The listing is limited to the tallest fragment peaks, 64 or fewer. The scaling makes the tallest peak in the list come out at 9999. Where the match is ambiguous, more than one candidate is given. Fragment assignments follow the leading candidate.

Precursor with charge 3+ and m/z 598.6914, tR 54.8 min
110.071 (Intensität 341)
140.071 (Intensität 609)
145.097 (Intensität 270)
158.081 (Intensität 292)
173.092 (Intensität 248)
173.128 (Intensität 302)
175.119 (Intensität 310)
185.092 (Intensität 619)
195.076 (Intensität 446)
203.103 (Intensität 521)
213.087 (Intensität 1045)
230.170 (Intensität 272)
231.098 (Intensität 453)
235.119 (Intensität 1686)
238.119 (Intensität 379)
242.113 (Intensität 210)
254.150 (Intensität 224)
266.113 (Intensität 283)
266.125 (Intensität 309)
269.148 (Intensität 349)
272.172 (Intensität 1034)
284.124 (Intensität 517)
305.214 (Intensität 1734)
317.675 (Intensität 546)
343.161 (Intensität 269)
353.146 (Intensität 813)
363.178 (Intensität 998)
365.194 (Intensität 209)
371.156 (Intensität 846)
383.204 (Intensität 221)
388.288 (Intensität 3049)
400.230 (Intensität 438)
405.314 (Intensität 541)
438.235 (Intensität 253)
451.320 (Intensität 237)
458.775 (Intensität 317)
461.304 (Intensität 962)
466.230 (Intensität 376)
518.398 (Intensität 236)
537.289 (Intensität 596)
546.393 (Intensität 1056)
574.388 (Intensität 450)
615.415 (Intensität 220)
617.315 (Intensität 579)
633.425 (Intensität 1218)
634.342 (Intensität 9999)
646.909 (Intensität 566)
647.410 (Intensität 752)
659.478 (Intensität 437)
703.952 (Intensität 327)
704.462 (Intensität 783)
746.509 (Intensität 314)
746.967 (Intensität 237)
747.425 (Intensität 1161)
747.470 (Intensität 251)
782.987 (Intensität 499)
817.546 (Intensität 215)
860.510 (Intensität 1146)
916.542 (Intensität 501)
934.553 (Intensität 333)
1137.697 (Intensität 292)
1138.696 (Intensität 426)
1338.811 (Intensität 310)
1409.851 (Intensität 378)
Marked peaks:
imm. H 110.071
internal-TA-CO 145.097
internal-TA 173.092
y1 175.119
a2 203.103
b2-H2O 213.087
b2 231.098
internal-PH 235.119
internal-HQ 266.125
y4++ 269.148
y2 272.172
b3-H2O 284.124
whole tag 305.214
y5++ 317.675
internal-PHQ 363.178
b4-H2O 371.156
y3-NH3 383.204
y3 400.230
b6-H2O++ 458.775
internal-LK[+304.2071]-CO 518.398
y4 537.289
internal-LK[+304.2071] 546.393
internal-SLK[+304.2071]-H2O 615.415
y5-NH3 617.315
internal-SLK[+304.2071] 633.425
y5 634.342
y8++ 646.909
y8++ M+1 647.410
internal-LK[+304.2071]L 659.478
internal-ASLK[+304.2071] 704.462
internal-SLK[+304.2071]L 746.509
y10++ 746.967
y6 747.425
y10++ M+1 747.470
y7 860.510
b6-H2O 916.542
b6 934.553
Candidate: ETASLK[+304.2071]LLPHQPR - 0.99
PTMs: a TMTpro tag on K6
Calculated monoisotopic mass: 1793.0484 Da
Error: +2.2 ppm
Cleavages seen: 10 of 12
Protein: Na(+)/H(+) exchange regulatory cofactor NHE-RF3 (Pdzk1, Q9JIL4)
Protein positions: 230-242
Organism: Mus musculus

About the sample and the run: Species listed for the study: Acyrthosiphon pisum and Mus musculus. The sample: material: tissue membrane protein fraction (pooled TMT mix of six tissues); tmt channels: kidney, heart, brain, liver, brown adipose tissue, white adipose tissue (2 replicates each), tissue mixture; extract: SDC-ACE enriched de-palmitoylated peptides; method: TMTpro labelling, high pH RP fractionation, Orbitrap Exploris 480, HCD; fraction: high pH fraction 05. The protease used was trypsin. The experiment used HCD for fragmentation.